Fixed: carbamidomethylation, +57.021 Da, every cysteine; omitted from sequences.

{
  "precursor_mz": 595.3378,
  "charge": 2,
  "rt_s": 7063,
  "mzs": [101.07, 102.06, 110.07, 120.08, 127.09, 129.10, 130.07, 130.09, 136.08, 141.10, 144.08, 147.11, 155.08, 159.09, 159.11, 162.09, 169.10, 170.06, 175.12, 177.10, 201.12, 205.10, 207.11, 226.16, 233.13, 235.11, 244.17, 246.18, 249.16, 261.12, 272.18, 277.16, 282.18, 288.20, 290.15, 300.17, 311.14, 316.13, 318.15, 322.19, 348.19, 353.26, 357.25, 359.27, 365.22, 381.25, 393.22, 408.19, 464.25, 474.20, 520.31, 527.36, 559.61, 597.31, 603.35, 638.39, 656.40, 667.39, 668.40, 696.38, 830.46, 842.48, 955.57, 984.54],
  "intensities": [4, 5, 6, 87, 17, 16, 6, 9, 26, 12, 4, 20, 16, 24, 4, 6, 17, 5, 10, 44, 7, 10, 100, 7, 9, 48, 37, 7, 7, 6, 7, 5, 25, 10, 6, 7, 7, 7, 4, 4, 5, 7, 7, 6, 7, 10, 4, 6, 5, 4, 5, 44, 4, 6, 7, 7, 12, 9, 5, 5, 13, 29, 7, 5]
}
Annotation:
y1 +K 147.11
y2 +V 246.18
y3 +L 359.27
y5 +PA 527.36
y6 +E 656.40
y7 +W 842.48
y8 +I 955.57
b2 +SF 235.11
b3 +I 348.19
y1-H2O 129.10
y1-NH3 130.09
y6-H2O 638.39
a2 207.11
internal PA-CO 141.10
internal PA 169.10
internal IW-CO 272.18
internal PAL 282.18
internal IW 300.17
internal WE 316.13
internal PALV 381.25
imm E 102.06
imm F 120.08
imm W 159.09
Matches: {"SFIWEPALVK": "99%"}
Chemical formula: C59H88N12O14 | Theoretical neutral mass: 1188.6543 Da | Explained intensity: 58% | Cleavages seen: 7 of 9 | Source protein: T-complex protein 1 subunit eta (CCT7, Q59YH4) | Position in protein: 498-507 | Measured neutral mass: 1188.661 Da | Order not shown by the fragments: S1-F2, P6-A7

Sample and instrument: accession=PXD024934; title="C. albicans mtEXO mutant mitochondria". Organism of origin: Candida albicans. Experimental condition: material: isolated mitochondria; extract: FASP trypsin digest. The proteins were cleaved with trypsin. The fragmentation method was HCD, and the measurements were made on LTQ Orbitrap Elite.